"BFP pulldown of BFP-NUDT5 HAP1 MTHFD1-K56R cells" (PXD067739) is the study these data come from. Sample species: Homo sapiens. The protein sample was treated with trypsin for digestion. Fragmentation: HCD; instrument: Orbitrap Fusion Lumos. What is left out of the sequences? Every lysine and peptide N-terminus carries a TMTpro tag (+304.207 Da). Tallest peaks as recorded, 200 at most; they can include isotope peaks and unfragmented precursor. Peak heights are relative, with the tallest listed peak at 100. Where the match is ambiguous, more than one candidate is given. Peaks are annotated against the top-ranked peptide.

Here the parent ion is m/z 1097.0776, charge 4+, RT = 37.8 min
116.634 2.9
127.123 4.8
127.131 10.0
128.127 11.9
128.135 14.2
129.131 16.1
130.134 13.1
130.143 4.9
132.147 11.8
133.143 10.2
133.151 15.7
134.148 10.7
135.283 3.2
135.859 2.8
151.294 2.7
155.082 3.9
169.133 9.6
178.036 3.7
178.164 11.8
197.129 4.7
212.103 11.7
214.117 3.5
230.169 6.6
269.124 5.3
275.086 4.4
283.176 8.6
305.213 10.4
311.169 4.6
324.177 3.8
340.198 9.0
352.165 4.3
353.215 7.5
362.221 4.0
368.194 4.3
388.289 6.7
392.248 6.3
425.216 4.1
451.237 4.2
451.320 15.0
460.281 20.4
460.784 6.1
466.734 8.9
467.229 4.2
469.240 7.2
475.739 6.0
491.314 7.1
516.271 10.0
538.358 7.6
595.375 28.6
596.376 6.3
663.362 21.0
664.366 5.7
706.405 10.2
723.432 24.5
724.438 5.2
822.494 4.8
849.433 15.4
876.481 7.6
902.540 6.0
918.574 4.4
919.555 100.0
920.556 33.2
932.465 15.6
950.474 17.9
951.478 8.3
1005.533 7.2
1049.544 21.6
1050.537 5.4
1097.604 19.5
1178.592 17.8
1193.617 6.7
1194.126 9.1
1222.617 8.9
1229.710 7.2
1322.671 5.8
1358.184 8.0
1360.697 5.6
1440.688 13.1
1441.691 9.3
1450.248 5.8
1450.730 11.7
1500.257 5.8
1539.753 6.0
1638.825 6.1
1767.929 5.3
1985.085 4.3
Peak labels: 451.320 = y1 +K | 538.358 = y2 +S | 595.375 = y3 +G | 723.432 = y4 +Q | 362.221 = y4++ | 822.494 = y5 +V | 919.555 = y6 +P | 460.281 = y6++ | 1229.710 = y10 | 392.248 = b1 +S | 491.314 = b2 +V | 663.362 = b4 +GD | 849.433 = b6 +GE | 950.474 = b7 +T | 1049.544 = b8 +V | 1178.592 = b9 +E | 1440.688 = b11 +FD | 1539.753 = b12 +V | 1638.825 = b13 +V | 1193.617 = b17++ | 1450.248 = b23++ | 706.405 = y4-NH3 | 353.215 = y4-H2O++ | 902.540 = y6-NH3 | 932.465 = b7-H2O | 155.082 = int(GP) | 169.133 = int(VP-CO) | 197.129 = int(VP) | 212.103 = int(GPG) | 214.117 = int(NV) | 269.124 = int(GPGG) | 469.240 = int(PVQGS) | 305.213 = intact tag | 127.123 = tag reporter | 127.131 = tag reporter | 128.127 = tag reporter | 128.135 = tag reporter | 129.131 = tag reporter | 130.134 = tag reporter | 130.143 = tag reporter | 132.147 = tag reporter | 133.143 = tag reporter | 133.151 = tag reporter | 134.148 = tag reporter | 460.784 = y6++ M+1 | 596.376 = y3 M+1 | 664.366 = b4 M+1 | 724.438 = y4 M+1 | 920.556 = y6 M+1 | 951.478 = b7 M+1 | 1194.126 = b17++ M+1 | 1441.691 = b11 M+1
Top hit: SVGDGETVEFDVVEGEKGAEAANVTGPGGVPVQGSK
Estimated probability: 99%
Mods: only the fixed ones | Chemical formula: C171[13C]21H309N43[15N]6O66 | Theoretical neutral mass: 4384.2856 Da | Precursor error: -1.0 ppm | Intensity explained: 75% | Backbone bonds with an ion: 19 of 35 | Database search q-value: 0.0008 | Observed mass: 4384.281 Da | Stretches of unproven order: G3-D4, G5-E6, F10-D11, E14-K17, G18-N23, V24-G26, P27-V30